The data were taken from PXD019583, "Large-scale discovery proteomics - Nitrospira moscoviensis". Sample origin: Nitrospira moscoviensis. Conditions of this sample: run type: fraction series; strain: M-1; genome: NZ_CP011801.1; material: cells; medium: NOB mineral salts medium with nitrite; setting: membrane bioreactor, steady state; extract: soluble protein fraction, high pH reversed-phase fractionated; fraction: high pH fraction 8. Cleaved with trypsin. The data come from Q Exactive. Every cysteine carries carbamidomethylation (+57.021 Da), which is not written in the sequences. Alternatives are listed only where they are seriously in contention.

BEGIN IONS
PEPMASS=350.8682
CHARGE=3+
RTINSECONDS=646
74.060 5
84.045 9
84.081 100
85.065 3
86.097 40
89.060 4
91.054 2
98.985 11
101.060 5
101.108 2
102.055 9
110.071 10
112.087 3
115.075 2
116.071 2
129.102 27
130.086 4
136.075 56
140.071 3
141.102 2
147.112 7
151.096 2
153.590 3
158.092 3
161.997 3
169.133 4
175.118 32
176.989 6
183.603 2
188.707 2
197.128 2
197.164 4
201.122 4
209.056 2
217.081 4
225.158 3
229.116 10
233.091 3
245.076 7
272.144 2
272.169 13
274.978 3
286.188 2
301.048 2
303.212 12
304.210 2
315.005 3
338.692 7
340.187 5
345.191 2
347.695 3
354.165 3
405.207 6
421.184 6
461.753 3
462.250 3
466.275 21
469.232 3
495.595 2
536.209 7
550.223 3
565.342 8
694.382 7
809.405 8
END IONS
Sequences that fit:
1. KLDEVYKR, probability 0.99
Chemical formula: C47H79N13O14
Mass error: -4.0 ppm
Explained intensity: 69%
Observed mass: 1049.583 Da
Peak labels:
84.045  immonium E-H2O
84.081  immonium K-NH3
86.097  immonium L/I
101.108  a1
102.055  immonium E
112.087  immonium R-NH3
136.075  immonium Y
158.092  y1-NH3
175.118  y1
201.122  internal LD-CO
217.081  internal DE-CO
225.158  b2-NH3
229.116  internal LD
245.076  internal DE
286.188  y2-NH3
303.212  y2
338.692  y5-H2O 2+
340.187  b3-NH3
345.191  prec-NH3 3+
347.695  y5 2+
405.207  y6 2+
461.753  y7 2+
462.250  y7 2+ M+1
466.275  y3
469.232  b4-NH3
565.342  y4
694.382  y5
809.405  y6